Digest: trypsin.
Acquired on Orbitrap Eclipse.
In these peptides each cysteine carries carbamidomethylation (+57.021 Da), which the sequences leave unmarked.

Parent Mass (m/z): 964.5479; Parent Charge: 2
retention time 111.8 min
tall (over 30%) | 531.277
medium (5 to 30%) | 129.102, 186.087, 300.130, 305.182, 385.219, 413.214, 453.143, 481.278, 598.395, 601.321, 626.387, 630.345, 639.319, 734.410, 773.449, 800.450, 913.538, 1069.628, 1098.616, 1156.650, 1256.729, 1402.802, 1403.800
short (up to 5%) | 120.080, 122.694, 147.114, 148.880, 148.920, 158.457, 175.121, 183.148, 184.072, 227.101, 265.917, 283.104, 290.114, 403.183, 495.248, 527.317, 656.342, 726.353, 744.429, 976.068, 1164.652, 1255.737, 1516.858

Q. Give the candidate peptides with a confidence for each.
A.
1) ANNLLFVSGVLGLVPETGK, 99%

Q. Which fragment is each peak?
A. 120.080 (immonium F), 129.102 (y1-H2O), 147.114 (y1), 186.087 (b2), 227.101 (internal-PE), 283.104 (b3-NH3), 300.130 (b3), 305.182 (y3), 385.219 (a4), 413.214 (b4), 531.277 (y5), 630.345 (y6), 656.342 (b6-NH3), 800.450 (y8), 913.538 (y9), 1069.628 (y11), 1156.650 (y12), 1255.737 (y13), 1402.802 (y14)

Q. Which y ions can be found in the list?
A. y1, y3, y5, y6, y8, y9, y11, y12, y13 and y14.

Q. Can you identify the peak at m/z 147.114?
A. That's y1 at m/z 147.114, in other words the last residue (K), charge 1+.

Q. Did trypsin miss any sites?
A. No, none.